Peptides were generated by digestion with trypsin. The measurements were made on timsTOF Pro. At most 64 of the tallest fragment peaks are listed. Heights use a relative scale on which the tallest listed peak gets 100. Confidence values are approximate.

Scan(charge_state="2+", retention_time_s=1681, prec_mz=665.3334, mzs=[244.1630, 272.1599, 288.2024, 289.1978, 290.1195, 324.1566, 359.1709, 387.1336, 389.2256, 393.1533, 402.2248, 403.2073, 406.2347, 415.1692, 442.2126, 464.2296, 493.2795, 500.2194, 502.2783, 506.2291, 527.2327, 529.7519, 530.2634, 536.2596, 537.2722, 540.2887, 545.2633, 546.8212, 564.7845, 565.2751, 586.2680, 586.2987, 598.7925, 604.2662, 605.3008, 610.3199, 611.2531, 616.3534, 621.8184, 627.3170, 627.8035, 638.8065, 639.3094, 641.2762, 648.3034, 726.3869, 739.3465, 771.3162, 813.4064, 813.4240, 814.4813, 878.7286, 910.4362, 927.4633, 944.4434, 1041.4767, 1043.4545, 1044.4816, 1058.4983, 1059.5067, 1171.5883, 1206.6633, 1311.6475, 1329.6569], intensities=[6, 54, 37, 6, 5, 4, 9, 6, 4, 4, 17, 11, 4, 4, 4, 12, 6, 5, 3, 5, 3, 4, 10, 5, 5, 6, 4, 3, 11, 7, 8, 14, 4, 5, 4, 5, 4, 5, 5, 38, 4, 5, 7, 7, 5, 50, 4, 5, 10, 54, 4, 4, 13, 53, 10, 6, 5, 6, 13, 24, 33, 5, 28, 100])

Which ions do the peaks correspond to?
288.2024 (y2+ +LR), 540.2887 (y4+ +HD), 627.3170 (y5+ +S), 726.3869 (y6+ +V), 813.4240 (y7+ +S), 927.4633 (y8+ +N), 1058.4983 (y9+ +M), 529.7519 (y9++), 1171.5883 (y10+ +L), 586.2987 (y10++), 621.8184 (y11++ +A), 272.1599 (b3+ +SAL), 403.2073 (b4+ +M), 604.2662 (b6+ +NS), 464.2296 (b9++ +VSH), 910.4362 (y8-NH3+), 1041.4767 (y9-NH3+), 500.2194 (b5-NH3+), 586.2680 (b6-H2O+), 244.1630 (a3+), 1329.6569 (prec+)

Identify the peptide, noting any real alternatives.
SALMNSVSHDLR [firm]

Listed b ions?
b3, b4, b6 and b9.